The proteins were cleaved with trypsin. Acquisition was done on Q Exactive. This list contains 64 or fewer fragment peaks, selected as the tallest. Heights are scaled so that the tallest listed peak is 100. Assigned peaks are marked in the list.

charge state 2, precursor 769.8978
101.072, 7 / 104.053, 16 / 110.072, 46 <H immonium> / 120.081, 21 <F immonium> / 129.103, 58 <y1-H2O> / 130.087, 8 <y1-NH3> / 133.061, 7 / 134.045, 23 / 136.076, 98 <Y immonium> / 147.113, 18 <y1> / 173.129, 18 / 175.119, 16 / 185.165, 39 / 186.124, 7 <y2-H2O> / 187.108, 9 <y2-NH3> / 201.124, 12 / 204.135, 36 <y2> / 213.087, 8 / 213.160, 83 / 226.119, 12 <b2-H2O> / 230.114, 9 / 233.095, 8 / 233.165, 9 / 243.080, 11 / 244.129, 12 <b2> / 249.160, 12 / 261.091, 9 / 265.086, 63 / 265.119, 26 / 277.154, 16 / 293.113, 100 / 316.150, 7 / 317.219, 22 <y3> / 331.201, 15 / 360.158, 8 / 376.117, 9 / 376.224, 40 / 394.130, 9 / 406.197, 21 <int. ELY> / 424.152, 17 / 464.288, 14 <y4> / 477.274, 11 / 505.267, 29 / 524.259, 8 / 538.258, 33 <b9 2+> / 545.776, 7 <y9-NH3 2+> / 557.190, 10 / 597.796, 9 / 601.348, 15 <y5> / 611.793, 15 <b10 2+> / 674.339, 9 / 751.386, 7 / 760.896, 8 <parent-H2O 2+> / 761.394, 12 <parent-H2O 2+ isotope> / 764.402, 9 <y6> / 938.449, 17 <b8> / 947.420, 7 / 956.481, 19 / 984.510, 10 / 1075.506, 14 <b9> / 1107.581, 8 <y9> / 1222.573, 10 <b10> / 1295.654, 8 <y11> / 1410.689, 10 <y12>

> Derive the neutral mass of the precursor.
In daltons, 1537.781, from (m/z − 1.00728) × 2.

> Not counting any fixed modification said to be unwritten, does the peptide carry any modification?
None.

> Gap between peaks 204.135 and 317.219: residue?
The peaks are 113.084 apart, matching leucine or isoleucine (L/I) with residue mass 113.084.

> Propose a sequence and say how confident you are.
  KDSTTELYHFIGK (prob. 0.99)